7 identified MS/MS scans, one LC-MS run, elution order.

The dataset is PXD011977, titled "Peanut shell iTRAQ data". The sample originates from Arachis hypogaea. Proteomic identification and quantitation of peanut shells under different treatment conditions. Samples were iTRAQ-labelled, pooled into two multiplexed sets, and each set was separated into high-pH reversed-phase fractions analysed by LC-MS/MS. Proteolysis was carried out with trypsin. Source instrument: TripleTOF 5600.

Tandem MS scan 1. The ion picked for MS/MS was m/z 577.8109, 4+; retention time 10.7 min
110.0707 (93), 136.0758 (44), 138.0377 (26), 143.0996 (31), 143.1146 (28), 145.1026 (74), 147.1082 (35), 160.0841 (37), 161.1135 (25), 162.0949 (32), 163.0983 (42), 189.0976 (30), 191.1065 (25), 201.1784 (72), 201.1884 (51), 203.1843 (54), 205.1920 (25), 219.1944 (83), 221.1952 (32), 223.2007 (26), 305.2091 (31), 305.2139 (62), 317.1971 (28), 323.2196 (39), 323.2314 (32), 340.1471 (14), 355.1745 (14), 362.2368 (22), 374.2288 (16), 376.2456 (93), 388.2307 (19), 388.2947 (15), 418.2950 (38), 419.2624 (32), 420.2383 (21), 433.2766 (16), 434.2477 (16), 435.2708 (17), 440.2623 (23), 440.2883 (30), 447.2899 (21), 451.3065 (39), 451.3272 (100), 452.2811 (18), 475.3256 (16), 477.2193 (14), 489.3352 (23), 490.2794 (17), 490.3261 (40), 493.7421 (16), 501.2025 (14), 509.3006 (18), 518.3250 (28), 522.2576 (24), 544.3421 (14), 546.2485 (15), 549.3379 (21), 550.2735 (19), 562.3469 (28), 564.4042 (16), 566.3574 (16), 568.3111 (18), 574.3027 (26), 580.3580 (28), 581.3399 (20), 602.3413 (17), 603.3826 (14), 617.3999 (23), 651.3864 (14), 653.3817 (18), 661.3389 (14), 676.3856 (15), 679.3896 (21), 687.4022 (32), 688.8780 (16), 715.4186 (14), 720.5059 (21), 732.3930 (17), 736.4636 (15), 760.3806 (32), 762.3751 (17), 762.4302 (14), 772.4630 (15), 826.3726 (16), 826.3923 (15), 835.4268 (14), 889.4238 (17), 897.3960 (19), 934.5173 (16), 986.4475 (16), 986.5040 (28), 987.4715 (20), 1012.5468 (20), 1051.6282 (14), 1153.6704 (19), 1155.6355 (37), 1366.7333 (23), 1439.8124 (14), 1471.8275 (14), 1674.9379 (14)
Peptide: (itraq8)-AAAEDAGK(itraq8)PEWGSTGPR
P(correct): 90%
Assigned peaks:
ion	m/z
y6	574.3027
y7	760.3806
y8	889.4238
y9^2+	493.7421
b2	447.2899
b3	518.3250
whole tag	305.2139

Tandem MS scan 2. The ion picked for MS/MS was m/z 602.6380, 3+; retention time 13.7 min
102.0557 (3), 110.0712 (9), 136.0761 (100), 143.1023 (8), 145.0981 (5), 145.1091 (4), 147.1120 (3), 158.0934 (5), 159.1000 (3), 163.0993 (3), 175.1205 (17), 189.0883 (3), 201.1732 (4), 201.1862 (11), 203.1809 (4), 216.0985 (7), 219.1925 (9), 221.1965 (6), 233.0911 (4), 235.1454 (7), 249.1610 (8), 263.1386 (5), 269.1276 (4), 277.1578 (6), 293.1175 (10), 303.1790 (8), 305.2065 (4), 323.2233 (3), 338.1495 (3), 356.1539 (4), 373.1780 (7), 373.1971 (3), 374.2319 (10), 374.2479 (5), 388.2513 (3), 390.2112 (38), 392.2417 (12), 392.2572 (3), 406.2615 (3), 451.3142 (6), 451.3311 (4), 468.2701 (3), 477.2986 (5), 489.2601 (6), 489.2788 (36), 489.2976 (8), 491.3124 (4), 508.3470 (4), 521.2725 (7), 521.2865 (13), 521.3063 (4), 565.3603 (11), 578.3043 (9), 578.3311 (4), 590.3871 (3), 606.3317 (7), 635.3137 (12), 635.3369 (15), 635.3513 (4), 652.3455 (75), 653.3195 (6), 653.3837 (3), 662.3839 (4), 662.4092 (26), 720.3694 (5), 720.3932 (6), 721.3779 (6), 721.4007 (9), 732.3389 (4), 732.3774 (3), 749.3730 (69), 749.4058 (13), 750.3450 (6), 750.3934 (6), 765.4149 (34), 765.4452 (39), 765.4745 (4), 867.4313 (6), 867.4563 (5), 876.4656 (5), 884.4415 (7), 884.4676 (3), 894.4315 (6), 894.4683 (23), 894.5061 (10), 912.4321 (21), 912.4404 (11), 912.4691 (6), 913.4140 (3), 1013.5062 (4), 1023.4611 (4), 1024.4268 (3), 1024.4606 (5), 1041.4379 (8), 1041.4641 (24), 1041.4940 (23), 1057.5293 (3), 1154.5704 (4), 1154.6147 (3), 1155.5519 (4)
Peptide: (itraq8)-SEGGNYELYVSQR
P(correct): 99%
Assigned peaks:
ion	m/z
y1	175.1205
y2	303.1790
y3	390.2112
y4	489.2788
y5	652.3455
y6	765.4149
y7	894.4683
y8	1057.5293
b1	392.2417
b2	521.2865
b3	578.3043
b4	635.3369
b5	749.3730
b6	912.4404
b7	1041.4641
b8	1154.5704
y1-NH3	158.0934
y3-NH3	373.1780
y5-NH3	635.3137
y7-H2O	876.4656
b5-NH3	732.3389
b6-H2O	894.4315
b7-H2O	1023.4611
b7-NH3	1024.4606
a5	721.3779
a6	884.4415
internal-SQ	216.0985
internal-YV-CO	235.1454
internal-YV	263.1386
immonium E	102.0557
immonium Y	136.0761

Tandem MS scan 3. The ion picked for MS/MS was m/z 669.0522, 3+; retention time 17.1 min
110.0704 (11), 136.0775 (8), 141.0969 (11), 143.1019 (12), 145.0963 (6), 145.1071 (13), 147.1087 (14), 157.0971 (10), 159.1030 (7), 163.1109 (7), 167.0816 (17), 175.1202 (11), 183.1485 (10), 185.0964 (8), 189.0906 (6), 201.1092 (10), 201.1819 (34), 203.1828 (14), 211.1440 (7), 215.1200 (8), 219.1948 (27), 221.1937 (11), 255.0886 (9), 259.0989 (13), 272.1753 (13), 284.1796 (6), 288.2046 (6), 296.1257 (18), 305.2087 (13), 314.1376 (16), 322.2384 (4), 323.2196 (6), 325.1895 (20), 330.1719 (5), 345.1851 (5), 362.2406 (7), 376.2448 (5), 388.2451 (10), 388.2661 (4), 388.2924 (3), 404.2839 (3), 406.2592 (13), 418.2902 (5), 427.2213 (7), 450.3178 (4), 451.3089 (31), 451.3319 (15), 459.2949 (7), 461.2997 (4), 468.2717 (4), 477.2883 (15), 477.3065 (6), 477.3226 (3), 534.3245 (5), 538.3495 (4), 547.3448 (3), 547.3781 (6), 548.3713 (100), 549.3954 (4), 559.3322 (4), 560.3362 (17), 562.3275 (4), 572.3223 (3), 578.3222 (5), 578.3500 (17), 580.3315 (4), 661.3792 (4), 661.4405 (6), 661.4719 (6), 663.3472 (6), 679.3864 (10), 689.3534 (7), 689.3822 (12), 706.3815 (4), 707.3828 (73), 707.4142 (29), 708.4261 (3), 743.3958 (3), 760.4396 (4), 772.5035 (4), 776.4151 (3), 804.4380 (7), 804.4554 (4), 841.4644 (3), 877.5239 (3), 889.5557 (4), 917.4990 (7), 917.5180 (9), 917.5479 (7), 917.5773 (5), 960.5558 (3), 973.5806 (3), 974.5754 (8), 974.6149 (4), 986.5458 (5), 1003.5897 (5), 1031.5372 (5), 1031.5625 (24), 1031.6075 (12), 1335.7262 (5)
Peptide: (itraq8)-TATEPLNPSELPK(itraq8)
P(correct): 99%
Assigned peaks:
ion	m/z
y2	548.3713
y5	877.5239
y6	974.5754
b1	406.2592
b3	578.3500
b4	707.3828
b5	804.4380
b6	917.5180
b7	1031.5625
b2-H2O	459.2949
b3-H2O	560.3362
b4-H2O	689.3822
a4	679.3864
whole tag	305.2087

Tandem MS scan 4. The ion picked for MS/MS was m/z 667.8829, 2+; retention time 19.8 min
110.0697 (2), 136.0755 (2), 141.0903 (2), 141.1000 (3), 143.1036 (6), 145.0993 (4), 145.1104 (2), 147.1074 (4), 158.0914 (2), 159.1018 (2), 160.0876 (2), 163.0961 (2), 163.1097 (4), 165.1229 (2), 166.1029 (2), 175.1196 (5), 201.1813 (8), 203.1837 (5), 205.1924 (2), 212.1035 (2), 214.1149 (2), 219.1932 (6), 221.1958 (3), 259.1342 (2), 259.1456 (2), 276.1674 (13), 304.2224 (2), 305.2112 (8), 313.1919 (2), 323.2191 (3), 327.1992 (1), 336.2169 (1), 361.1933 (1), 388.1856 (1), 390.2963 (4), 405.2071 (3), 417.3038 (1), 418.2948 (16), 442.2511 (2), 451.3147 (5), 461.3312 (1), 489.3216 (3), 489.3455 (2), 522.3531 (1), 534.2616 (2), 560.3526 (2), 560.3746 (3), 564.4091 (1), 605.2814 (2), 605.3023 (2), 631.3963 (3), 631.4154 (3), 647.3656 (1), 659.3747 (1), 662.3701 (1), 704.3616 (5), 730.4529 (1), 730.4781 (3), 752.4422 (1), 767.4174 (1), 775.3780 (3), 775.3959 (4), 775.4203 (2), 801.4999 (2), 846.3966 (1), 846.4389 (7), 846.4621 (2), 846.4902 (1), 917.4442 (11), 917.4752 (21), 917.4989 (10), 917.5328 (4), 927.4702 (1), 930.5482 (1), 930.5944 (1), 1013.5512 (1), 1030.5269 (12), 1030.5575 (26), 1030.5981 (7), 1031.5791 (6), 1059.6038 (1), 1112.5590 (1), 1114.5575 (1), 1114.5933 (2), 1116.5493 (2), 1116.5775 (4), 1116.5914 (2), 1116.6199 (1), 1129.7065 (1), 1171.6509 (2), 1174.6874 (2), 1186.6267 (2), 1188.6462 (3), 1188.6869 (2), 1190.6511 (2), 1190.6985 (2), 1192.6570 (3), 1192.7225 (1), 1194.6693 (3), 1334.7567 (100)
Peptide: (itraq8)-IAAAVAEETR
P(correct): 99%
Assigned peaks:
ion	m/z
y1	175.1196
y2	276.1674
y3	405.2071
y4	534.2616
y5	605.2814
y6	704.3616
y7	775.3959
y8	846.4389
y9	917.4752
b1	418.2948
b3	560.3746
b4	631.4154
b5	730.4781
b6	801.4999
b7	930.5482
b8	1059.6038
y1-NH3	158.0914
y3-NH3	388.1856
a1	390.2963
a2	461.3312
prec-NH3^2+	659.3747
prec	1334.7567
whole tag	305.2112

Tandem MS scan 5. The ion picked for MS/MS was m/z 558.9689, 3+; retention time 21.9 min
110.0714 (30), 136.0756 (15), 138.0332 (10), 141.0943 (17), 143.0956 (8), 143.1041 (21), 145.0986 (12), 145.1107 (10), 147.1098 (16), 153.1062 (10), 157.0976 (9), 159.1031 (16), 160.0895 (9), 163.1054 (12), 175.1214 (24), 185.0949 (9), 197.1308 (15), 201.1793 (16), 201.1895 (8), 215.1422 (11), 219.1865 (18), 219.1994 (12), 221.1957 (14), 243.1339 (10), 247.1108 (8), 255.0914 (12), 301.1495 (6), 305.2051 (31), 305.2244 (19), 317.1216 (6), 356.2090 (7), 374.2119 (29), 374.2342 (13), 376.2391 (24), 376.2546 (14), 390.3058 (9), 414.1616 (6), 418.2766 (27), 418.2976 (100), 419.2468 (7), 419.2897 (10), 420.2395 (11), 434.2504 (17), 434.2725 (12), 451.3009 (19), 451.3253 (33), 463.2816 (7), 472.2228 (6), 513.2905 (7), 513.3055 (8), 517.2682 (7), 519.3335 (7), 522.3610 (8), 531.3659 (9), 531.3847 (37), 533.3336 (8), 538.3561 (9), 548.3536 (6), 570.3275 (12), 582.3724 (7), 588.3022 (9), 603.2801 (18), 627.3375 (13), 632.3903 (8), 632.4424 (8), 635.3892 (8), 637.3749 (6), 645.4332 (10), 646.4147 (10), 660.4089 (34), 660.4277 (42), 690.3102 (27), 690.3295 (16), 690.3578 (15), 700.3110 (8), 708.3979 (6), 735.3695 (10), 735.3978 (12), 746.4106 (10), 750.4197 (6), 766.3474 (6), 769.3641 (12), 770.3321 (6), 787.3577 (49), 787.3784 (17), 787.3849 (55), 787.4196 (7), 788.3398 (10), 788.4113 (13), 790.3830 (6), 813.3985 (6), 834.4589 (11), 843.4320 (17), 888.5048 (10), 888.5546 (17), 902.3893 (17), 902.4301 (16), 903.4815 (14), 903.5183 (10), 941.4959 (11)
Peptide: (itraq8)-ILEIDPSNDQAR
P(correct): 99%
Assigned peaks:
ion	m/z
y1	175.1214
y3	374.2119
y5	603.2801
y6	690.3102
y7	787.3784
y8	902.3893
b1	418.2976
b2	531.3847
b3	660.4277
y4-NH3	472.2228
y7-H2O	769.3641
y7-NH3	770.3321
a1	390.3058
internal-DPSN	414.1616

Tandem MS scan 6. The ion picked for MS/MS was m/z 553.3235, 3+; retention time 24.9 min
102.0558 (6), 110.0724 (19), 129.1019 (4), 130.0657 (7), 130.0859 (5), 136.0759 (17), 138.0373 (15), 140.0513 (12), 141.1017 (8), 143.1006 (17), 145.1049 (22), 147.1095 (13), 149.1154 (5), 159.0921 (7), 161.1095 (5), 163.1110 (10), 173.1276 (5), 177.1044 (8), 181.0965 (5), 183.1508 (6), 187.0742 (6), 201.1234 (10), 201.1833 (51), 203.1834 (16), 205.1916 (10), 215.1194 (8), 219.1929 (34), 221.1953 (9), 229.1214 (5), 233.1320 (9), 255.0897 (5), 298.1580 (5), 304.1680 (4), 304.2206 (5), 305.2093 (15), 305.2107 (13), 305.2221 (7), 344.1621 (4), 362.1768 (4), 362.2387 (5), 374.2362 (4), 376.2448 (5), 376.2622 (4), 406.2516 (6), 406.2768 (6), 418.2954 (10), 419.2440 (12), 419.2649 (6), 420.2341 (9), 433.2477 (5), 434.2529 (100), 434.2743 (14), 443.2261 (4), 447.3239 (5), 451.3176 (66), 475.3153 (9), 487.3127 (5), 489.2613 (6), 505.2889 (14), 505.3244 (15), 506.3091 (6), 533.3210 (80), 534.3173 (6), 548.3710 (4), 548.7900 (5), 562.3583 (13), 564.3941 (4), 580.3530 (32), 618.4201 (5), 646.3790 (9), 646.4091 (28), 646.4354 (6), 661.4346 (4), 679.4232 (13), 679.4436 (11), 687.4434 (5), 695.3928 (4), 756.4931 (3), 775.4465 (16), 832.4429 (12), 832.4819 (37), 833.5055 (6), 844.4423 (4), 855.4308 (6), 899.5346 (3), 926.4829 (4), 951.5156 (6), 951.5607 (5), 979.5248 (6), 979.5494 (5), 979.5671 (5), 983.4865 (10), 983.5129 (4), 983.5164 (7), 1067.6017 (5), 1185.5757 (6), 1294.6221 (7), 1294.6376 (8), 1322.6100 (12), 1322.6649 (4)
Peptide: (itraq8)-EVIEGFVEK(itraq8)
P(correct): 99%
Assigned peaks:
ion	m/z
y1	451.3176
y2	580.3530
y3	679.4232
b1	434.2529
b2	533.3210
b3	646.4091
b4	775.4465
b5	832.4819
b6	979.5494
y2-H2O	562.3583
a2	505.3244
a3	618.4201
immonium E	102.0558
whole tag	305.2107

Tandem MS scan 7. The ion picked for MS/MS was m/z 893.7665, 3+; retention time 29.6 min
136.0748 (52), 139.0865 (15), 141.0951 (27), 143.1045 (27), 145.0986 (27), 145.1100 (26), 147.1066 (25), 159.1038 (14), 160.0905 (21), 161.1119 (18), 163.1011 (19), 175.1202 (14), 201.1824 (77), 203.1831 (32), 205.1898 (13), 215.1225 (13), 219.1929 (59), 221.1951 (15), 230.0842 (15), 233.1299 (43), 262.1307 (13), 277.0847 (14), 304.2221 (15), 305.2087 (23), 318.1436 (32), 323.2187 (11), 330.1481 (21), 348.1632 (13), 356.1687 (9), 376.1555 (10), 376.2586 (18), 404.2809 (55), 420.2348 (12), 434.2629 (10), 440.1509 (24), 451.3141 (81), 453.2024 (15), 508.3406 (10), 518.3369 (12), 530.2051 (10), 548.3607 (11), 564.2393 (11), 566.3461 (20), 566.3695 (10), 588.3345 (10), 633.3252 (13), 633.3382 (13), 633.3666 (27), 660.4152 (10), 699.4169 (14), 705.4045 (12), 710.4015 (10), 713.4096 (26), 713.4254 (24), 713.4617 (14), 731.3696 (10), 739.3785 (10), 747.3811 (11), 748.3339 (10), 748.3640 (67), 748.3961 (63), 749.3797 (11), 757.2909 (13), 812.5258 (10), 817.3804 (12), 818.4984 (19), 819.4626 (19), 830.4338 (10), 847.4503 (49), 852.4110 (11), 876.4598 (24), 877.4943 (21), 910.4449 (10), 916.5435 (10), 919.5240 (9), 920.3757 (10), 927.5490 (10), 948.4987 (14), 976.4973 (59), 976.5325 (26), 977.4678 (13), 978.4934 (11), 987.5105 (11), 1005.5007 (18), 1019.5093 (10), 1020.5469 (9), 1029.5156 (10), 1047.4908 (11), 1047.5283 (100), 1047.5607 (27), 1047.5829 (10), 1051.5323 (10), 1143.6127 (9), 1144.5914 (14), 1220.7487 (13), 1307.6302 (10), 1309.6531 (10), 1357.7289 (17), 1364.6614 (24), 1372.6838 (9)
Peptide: (itraq8)-VNDDVEAPYGYM(ox)EYFDK(itraq8)
P(correct): 99%
Assigned peaks:
ion	m/z
y1	451.3141
y2	566.3461
y3	713.4096
y4	876.4598
y5	1005.5007
y11^2+	852.4110
b1	404.2809
b4	748.3640
b5	847.4503
b6	976.4973
b7	1047.5283
b8	1144.5914
b9	1307.6302
b10	1364.6614
y5-H2O	987.5105
b5-NH3	830.4338
b7-H2O	1029.5156
a6	948.4987
internal-PYG	318.1436
internal-YM(ox)E	440.1509
internal-PYGYM(ox)E	757.2909
immonium Y	136.0748